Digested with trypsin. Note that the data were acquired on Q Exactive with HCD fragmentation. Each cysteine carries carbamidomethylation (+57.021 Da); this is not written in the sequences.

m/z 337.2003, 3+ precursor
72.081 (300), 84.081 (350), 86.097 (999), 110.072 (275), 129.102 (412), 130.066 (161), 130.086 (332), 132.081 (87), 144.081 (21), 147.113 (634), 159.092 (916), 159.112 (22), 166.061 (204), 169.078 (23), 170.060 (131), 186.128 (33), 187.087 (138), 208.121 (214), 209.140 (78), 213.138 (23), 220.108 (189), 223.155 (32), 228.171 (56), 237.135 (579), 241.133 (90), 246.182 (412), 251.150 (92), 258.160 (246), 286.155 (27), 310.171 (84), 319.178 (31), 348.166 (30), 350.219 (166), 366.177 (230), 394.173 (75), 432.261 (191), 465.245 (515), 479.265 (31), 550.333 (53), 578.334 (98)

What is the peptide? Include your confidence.
VHLDLWVK (99%)

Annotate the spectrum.
y1 +K at 147.113, y2 +V at 246.182, y3 +W at 432.261, b2 +VH at 237.135, b3 +L at 350.219, b4 +D at 465.245, b5 +L at 578.334, y1-H2O at 129.102, y1-NH3 at 130.086, y2-H2O at 228.171, y3-NH3(2+) at 208.121, a2 at 209.140, a5 at 550.333, int HL-CO at 223.155, int HL at 251.150, int WV-CO at 258.160, int WV at 286.155, int HLD at 366.177, immonium V at 72.081, immonium K-NH3 at 84.081, immonium L/I at 86.097, immonium H at 110.072, immonium W at 159.092

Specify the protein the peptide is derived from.
Nucleolar transcription factor 1 (Ubtf, P25976), residues 628 to 635.